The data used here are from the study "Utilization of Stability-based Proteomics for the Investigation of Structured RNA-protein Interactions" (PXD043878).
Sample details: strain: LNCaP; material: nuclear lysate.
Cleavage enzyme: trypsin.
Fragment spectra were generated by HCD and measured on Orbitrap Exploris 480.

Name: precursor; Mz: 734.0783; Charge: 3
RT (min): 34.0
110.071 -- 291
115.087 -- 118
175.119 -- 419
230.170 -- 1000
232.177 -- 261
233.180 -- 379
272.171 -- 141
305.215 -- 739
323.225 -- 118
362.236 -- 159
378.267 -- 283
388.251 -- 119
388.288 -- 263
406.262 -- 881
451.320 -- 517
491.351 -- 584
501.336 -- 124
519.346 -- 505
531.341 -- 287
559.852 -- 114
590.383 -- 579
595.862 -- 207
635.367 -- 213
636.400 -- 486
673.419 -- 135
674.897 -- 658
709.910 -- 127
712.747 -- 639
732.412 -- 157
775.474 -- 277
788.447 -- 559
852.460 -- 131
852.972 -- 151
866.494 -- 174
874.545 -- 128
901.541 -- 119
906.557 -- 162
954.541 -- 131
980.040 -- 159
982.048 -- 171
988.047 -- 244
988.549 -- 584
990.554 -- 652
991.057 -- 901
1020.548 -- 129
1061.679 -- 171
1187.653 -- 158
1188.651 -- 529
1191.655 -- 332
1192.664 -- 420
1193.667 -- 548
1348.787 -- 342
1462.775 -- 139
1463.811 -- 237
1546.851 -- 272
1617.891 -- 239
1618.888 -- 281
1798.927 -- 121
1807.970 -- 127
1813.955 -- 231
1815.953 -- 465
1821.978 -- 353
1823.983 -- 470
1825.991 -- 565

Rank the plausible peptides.
(tmtpro)-TIAM(ox)DGTEGLVRGQK(tmtpro) 99%

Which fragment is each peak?
- b1, 406.26
- tag ion, 305.22
- y10++, 674.90
- precursor-CH4SO+++, 712.75
- a2, 491.35
- b3, 590.38
- b5-CH4SO, 788.45
- y1, 451.32
- b2, 519.35
- y3, 636.40
- y10, 1348.79
- y7++, 531.34
- a1, 378.27
- y13-CH4SO isotope, 1618.89
- y4-NH3, 775.47
- y12-CH4SO, 1546.85
- y13-CH4SO, 1617.89
- y11, 1463.81
- y8++, 595.86
- y7, 1061.68
- y11++, 732.41
- b4-CH4SO, 673.42
- y5-NH3, 874.55
- b2-H2O, 501.34

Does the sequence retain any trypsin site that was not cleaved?
Total missed: 1 (after R12).

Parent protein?
ATP synthase F(1) complex subunit beta, mitochondrial (ATP5F1B, P06576), residues 110 to 124.

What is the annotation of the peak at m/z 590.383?
m/z 590.383: b3, the first 3 residues (TIA), charge 1+.

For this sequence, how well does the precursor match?
We calculate m/z 734.0799, so the error is -2.2 ppm.